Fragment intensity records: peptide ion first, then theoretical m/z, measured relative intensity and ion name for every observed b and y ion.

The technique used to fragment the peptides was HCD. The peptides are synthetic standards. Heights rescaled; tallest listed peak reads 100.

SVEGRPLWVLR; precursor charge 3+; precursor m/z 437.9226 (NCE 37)
175.119 63 y(1)
187.108 19 b(2)
288.203 12 y(2)
387.271 17 y(3)
392.247 11 y(6)++
470.298 2 y(7)++
498.809 49 y(8)++
529.273 2 b(5)
563.330 100 y(9)++
573.351 30 y(4)
612.864 7 y(10)++
686.435 14 y(5)
783.488 79 y(6)

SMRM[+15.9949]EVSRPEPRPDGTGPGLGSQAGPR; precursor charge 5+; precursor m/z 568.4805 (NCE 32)
136.589 1 y(2)++
165.100 1 y(3)++
175.119 5 y(1)
200.619 1 y(4)++
219.080 1 b(2)
261.612 1 b(4)++
264.648 3 y(5)++
272.172 5 y(2)
308.164 3 y(6)++
326.133 1 b(5)++
329.193 36 y(3)
336.675 1 y(7)++
375.181 1 b(3)
393.217 1 y(8)++
400.230 55 y(4)
470.254 1 y(10)++
491.575 1 b(12)+++
497.234 3 b(8)++
528.289 20 y(5)
545.760 1 b(9)++
562.268 10 b(14)+++
581.275 1 b(15)+++
610.282 8 b(10)++
614.958 2 b(16)+++
615.321 13 y(6)
633.965 33 b(17)+++
635.313 3 y(14)++
651.259 1 b(5)
666.316 1 b(18)+++
672.342 31 y(7)
685.323 100 b(19)+++
697.023 3 y(21)+++
723.018 20 b(20)+++
730.045 1 y(22)+++
742.025 19 b(21)+++
771.035 5 b(22)+++
785.426 1 y(8)
810.416 1 y(17)++
813.722 1 b(23)+++
842.448 2 y(9)

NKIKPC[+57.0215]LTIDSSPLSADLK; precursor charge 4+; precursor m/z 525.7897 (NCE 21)
147.113 4 y(1)
260.197 15 y(2)
356.229 3 b(3)
372.219 100 y(7)++
375.224 2 y(3)
395.222 4 b(10)+++
415.735 6 y(8)++
446.261 6 y(4)
453.243 2 b(12)+++
478.273 2 b(8)++
523.289 3 b(14)+++
533.293 40 y(5)
534.815 7 b(9)++
552.299 2 b(15)+++
573.306 3 y(11)++
592.329 19 b(10)++
614.321 2 b(17)+++
635.845 26 b(11)++
646.377 17 y(6)
679.361 60 b(12)++
680.372 16 y(13)++
743.430 49 y(7)
760.387 3 y(14)++
784.429 4 b(14)++
830.462 4 y(8)